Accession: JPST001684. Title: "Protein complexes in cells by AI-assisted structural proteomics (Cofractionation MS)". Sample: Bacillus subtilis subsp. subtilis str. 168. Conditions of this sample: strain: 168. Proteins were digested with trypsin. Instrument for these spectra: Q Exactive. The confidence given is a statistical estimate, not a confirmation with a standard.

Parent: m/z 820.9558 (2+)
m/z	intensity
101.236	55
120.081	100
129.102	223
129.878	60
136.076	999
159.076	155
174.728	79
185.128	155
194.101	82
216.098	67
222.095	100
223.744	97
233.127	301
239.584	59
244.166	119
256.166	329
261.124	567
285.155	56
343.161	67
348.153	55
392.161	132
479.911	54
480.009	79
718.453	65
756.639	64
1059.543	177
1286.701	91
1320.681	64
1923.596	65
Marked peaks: y1-H2O 129.10, b2 185.13, y2 244.17, b3 256.17, y11 1059.54
Best hit: ALAVNISDIAAMGGIPK, highly likely
Calculated monoisotopic mass: 1639.8967 Da | Precursor error: +0.2 ppm | Share of listed intensity explained: 22% | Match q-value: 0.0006 | Taxon: Bacillus subtilis | Stretches of unproven order: A1-L2, V4-I6, S7-I15, P16-K17